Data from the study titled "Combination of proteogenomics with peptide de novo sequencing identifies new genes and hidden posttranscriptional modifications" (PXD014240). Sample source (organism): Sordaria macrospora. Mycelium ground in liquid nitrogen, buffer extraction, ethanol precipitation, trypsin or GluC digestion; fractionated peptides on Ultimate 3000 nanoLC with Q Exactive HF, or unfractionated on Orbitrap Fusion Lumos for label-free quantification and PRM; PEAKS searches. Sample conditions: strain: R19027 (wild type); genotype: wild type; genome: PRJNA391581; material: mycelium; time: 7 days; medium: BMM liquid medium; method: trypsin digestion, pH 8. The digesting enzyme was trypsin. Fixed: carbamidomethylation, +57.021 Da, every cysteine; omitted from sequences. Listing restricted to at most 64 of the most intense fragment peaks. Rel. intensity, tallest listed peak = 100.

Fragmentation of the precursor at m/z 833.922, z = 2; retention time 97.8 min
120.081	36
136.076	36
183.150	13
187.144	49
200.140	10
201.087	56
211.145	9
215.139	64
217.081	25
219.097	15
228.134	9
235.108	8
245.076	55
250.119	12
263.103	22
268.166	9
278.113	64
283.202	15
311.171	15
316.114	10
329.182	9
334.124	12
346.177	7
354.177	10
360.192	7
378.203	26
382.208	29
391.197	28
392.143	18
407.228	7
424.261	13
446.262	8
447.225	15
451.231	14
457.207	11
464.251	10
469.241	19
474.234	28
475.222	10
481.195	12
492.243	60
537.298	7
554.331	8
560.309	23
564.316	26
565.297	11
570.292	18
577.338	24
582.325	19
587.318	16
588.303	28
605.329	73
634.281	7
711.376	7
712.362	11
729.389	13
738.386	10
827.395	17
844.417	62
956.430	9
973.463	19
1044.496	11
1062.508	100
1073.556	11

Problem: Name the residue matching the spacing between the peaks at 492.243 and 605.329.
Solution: Gap of 113.086 observed, consistent with residue mass 113.084 for leucine or isoleucine (L/I).

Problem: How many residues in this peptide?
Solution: The peptide has 15 residues.

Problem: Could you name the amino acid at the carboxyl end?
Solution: The residue is alanine (A).

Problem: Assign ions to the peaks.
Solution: 219.097 (y2 +EA), 334.124 (y3 +D), 481.195 (y4 +F), 1062.508 (y10), 215.139 (b2 +TL), 378.203 (b3 +Y), 492.243 (b4 +N), 605.329 (b5 +I), 1073.556 (b10), 201.087 (y2-H2O), 316.114 (y3-H2O), 1044.496 (y10-H2O), 360.192 (b3-H2O), 474.234 (b4-H2O), 475.222 (b4-NH3), 587.318 (b5-H2O), 588.303 (b5-NH3), 187.144 (a2), 464.251 (a4), 577.338 (a5), 183.150 (int IP-CO), 200.140 (int NI-CO), 211.145 (int IP), 217.081 (int DE-CO), 228.134 (int NI), 235.108 (int FD-CO), 245.076 (int DE), 250.119 (int YN-CO), 263.103 (int FD), 268.166 (int PIG), 278.113 (int YN), 382.208 (int PIGN), 391.197 (int LYN), 392.143 (int FDE), 469.241 (int PIGNS), 582.325 (int PIGNSL), 120.081 (imm(F)), 136.076 (imm(Y))

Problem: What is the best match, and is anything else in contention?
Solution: TLYNIPIGNSLFDEA
Confidence: 99%

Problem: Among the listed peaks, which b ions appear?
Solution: b2, b3, b4, b5 and b10.

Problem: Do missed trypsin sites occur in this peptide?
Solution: None present.

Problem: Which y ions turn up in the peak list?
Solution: y2, y3, y4 and y10.